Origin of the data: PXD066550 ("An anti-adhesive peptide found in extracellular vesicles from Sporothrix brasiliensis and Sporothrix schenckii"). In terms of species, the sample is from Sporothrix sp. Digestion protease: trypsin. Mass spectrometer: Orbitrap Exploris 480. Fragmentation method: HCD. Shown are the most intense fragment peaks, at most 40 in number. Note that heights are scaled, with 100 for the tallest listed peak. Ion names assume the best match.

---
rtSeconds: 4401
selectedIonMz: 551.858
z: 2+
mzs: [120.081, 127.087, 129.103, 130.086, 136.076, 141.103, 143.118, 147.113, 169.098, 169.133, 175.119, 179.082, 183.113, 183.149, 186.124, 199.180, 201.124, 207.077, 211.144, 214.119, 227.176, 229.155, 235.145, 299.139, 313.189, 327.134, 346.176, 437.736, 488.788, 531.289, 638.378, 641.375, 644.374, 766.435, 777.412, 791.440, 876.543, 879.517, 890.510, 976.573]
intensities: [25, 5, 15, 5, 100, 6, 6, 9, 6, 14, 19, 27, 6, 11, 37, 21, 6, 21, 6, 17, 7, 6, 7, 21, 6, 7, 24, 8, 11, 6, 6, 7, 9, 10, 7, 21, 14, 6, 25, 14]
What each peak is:
a2	199.180
y1-H2O	129.103
y8	876.543
y1	147.113
b2	227.176
y1-NH3	130.086
Possible sequences:
1. ILTTLTTVLK, 0.60
Neutral mass: 1101.701 Da
Further peaks fit a co-eluting peptide: NVVFLLQDR, charge 2, m/z 552.32; its peaks: y1 175.119, b2 214.119, b3 313.189, y4 531.289, y5 644.374, y6 791.440, y7 890.510